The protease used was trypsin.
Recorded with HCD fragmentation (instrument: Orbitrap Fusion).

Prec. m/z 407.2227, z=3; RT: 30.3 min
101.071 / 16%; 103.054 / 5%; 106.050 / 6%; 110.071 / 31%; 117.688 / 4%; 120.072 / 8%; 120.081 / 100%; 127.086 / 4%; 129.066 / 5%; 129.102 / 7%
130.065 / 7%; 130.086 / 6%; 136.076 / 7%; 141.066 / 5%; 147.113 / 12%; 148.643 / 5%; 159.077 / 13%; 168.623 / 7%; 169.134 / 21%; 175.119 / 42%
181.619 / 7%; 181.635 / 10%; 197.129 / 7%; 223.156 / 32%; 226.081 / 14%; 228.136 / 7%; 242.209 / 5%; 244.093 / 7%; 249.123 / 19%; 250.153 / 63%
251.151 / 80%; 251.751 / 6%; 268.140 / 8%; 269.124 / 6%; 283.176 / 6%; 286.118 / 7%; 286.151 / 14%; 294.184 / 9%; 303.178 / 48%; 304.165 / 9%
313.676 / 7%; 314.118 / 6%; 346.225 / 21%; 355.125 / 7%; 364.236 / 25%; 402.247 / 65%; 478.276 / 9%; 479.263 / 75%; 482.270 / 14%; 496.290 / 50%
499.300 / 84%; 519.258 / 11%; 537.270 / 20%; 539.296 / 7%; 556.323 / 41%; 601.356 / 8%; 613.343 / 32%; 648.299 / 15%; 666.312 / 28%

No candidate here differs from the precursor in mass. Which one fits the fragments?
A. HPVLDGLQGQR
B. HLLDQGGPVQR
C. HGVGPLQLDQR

Choice B (HLLDQGGPVQR). b and y ions that find a matching peak: 2 for A, 11 for B and 2 for C.

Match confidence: very strong, 99%
Ion assignments: 101.071 imm(Q) | 110.071 imm(H) | 169.134 int(PV-CO) | 175.119 y1 | 197.129 int(PV) | 223.156 a2 | 228.136 int(VQ) | 244.093 int(DQ) | 250.153 y4²⁺ | 251.151 b2 | 286.151 y2-NH3 | 303.178 y2 | 304.165 b5²⁺ | 346.225 b3-H2O | 364.236 b3 | 402.247 y3 | 479.263 b4 | 482.270 y4-NH3 | 499.300 y4 | 539.296 y5-NH3 | 556.323 y5 | 613.343 y6